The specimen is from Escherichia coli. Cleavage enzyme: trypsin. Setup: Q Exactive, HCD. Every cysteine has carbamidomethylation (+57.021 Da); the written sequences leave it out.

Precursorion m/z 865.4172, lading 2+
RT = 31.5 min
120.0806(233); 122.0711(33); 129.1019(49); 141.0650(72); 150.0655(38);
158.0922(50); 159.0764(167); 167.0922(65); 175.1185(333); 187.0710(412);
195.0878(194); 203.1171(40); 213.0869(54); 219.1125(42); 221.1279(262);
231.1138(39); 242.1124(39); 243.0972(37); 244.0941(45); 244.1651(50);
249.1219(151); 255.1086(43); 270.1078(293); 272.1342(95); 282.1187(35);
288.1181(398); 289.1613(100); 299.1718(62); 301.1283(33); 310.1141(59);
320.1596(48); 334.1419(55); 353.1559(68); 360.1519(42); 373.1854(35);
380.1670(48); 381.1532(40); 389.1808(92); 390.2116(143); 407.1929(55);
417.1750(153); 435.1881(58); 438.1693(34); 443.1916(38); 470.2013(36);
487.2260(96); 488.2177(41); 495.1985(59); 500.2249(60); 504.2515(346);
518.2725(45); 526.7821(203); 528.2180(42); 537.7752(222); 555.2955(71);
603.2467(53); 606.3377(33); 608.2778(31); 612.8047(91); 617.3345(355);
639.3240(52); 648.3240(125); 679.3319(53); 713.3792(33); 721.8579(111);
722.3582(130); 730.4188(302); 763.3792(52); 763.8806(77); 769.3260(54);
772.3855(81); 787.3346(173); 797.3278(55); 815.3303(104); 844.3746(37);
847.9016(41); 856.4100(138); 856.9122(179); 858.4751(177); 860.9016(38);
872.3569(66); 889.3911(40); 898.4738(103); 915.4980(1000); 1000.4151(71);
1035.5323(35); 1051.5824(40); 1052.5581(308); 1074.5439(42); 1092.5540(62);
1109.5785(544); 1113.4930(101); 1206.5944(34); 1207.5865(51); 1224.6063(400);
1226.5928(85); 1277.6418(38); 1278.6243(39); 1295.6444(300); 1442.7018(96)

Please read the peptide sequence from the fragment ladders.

Neutral mass 1728.820 Da (precursor m/z 865.4172, 2+).

y ions: C-terminus first, starting mass water plus a proton (19.018):
y1 175.1185: +156.1007 = R
y2 289.1613: +114.0428 = N
y3 390.2116: +101.0503 = T
y4 504.2515: +114.0399 = N
y5 617.3345: +113.0830 = L/I
y6 730.4188: +113.0843 = L/I
y7 858.4751: +128.0563 = Q
y8 915.4980: +57.0229 = G
y9 1052.5581: +137.0601 = H
y10 1109.5785: +57.0204 = G
y11 1224.6063: +115.0278 = D
y12 1295.6444: +71.0381 = A
y13 1442.7018: +147.0574 = F
Remainder from the last y ion to MH+: 287.13 = a mass that would fit M + R, or T + W

b series | from N-terminus | start H+ (1.007):
b? 187.0710: +186.0637 = a mass that would fit W, or A + D, or E + G
b? 288.1181: +101.0471 = T
b? 435.1881: +147.0700 = F
b? 815.3303: +380.1422 = a stretch that the mass alone does not identify
b? 872.3569: +57.0266 = G
b? 1000.4151: +128.0582 = Q
b? 1113.4930: +113.0779 = L/I

Together the steps give [gap 186.0637]TFADGHGQLLNTNR, with each open stretch written as its mass. Read L as L or I.

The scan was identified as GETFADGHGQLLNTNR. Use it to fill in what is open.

GE weighs 186.064, for the gap of 186.0637.
The whole peptide comes to 1728.818 Da, against 1728.820 measured.

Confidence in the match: 99%
Fragment matches: 915.4980 -> y8, 1109.5785 -> y10, 187.0710 -> b2, 1224.6063 -> y11, 288.1181 -> b3, 617.3345 -> y5, 504.2515 -> y4, 175.1185 -> y1, 1052.5581 -> y9, 730.4188 -> y6, 1295.6444 -> y12, 270.1078 -> b3-H2O, 221.1279 -> TF-CO internal, 120.0806 -> immonium F, 526.7821 -> y9^2, 195.0878 -> GH internal, 856.9122 -> precursor-H2O^2 M+1, 858.4751 -> y7, 787.3346 -> a8, 159.0764 -> a2, 417.1750 -> b4-H2O, 249.1219 -> TF internal, 390.2116 -> y3, 856.4100 -> precursor-H2O^2, 722.3582 -> y13^2 M+1, 648.3240 -> y12^2, 721.8579 -> y13^2, 815.3303 -> b8, 898.4738 -> y8-NH3, 1113.4930 -> b11, 289.1613 -> y2, 1442.7018 -> y13, 487.2260 -> y4-NH3, 272.1342 -> y2-NH3, 612.8047 -> y11^2, 772.3855 -> y14^2, 763.8806 -> y14-H2O^2 M+1, 1000.4151 -> b10, 555.2955 -> y10^2, 872.3569 -> b9, 167.0922 -> GH-CO internal, 299.1718 -> GQL internal, 1092.5540 -> y10-NH3, 310.1141 -> DGH internal, 435.1881 -> b4, 334.1419 -> FAD internal, 407.1929 -> a4, 639.3240 -> y12-H2O^2, 763.3792 -> y14-H2O^2, 1207.5865 -> y11-NH3, 158.0922 -> y1-NH3, 380.1670 -> GHGQ internal, 320.1596 -> TFA internal, 244.0941 -> ADG internal, 518.2725 -> y9-NH3^2, 219.1125 -> FA internal, 488.2177 -> b5-H2O, 381.1532 -> ADGH internal, 1278.6243 -> y12-NH3, 231.1138 -> TF-H2O internal, 1277.6418 -> y12-H2O, 1035.5323 -> y9-NH3, 373.1854 -> y3-NH3, 1206.5944 -> y11-H2O